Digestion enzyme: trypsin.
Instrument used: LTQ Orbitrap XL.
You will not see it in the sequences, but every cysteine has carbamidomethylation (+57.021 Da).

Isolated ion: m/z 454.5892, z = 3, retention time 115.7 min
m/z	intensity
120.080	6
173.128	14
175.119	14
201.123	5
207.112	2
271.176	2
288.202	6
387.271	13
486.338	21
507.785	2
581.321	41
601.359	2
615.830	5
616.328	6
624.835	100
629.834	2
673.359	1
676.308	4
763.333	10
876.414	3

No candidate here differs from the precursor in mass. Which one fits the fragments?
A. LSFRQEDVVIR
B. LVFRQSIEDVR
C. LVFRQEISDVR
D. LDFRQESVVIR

A: LSFRQEDVVIR. Matched b and y ion counts: 10 for A, 2 for B, 2 for C and 6 for D.

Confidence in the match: 0.99
Fragment ions: Imm-F (120.080), a(2) (173.128), y(1) (175.119), b(2) (201.123), y(2)-NH3 (271.176), y(2) (288.202), y(3) (387.271), y(4) (486.338), y(8)++ (507.785), y(9)++ (581.321), y(5) (601.359), y(10)-H2O++ (615.830), y(10)-NH3++ (616.328), y(10)++ (624.835), b(7) (876.414)